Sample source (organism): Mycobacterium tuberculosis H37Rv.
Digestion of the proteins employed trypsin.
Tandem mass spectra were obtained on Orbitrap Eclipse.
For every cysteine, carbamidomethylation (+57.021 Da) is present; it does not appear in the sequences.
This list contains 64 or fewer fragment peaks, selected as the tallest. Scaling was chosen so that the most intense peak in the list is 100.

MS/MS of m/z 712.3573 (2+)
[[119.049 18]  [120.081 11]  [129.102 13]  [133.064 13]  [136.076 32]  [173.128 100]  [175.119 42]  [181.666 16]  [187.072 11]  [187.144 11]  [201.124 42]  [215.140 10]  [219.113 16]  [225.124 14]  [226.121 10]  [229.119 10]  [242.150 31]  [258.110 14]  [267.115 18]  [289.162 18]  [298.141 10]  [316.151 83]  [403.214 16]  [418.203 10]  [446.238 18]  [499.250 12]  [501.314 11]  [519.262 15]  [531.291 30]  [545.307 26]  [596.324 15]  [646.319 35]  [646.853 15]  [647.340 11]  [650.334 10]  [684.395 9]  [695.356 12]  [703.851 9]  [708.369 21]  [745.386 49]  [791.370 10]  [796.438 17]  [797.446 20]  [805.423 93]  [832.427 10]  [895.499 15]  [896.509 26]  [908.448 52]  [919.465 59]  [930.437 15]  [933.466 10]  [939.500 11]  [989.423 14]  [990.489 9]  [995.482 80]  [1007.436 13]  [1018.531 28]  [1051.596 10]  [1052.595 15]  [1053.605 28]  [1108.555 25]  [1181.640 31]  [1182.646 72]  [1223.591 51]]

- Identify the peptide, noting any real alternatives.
  1. SIDLSYVDIENR: very strong, 99%

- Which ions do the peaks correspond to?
  136.076 (imm(Y)) | 173.128 (a2) | 175.119 (y1) | 201.124 (b2) | 229.119 (int ID) | 289.162 (y2) | 298.141 (b3-H2O) | 316.151 (b3) | 418.203 (y3) | 531.291 (y4) | 646.319 (y5) | 703.851 (p-NH3++) | 745.386 (y6) | 908.448 (y7) | 995.482 (y8) | 1108.555 (y9) | 1223.591 (y10)

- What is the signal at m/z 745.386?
  That's y6 at m/z 745.386, in other words the last 6 residues (VDIENR), charge 1+.